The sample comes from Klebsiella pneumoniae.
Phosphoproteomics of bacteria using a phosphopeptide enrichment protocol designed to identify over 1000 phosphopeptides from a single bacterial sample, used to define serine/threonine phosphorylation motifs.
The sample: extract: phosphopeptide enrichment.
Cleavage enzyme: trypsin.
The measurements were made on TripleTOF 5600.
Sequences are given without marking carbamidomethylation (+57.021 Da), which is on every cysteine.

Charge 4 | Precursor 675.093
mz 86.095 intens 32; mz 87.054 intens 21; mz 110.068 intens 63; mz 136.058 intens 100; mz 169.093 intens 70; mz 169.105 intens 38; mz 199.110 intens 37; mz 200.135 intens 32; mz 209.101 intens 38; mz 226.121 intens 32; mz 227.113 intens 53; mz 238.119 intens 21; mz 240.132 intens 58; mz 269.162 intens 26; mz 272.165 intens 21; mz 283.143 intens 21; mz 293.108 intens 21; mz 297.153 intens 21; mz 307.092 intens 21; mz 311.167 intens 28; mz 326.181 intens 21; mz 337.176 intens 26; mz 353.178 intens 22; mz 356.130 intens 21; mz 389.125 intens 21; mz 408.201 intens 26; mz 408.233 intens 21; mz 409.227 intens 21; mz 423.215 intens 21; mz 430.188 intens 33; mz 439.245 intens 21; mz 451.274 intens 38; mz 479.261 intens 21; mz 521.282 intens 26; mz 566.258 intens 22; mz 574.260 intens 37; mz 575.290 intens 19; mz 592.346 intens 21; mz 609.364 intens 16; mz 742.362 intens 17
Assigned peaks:
ion	m/z
y4	430.188
b5	574.260
b7	742.362
a1	87.054
immonium L/I	86.095
Potential peptides: {"NLM(+15.99)AQPAVTAGGAPSPAPAAPAAPAAPQGE": 0.60}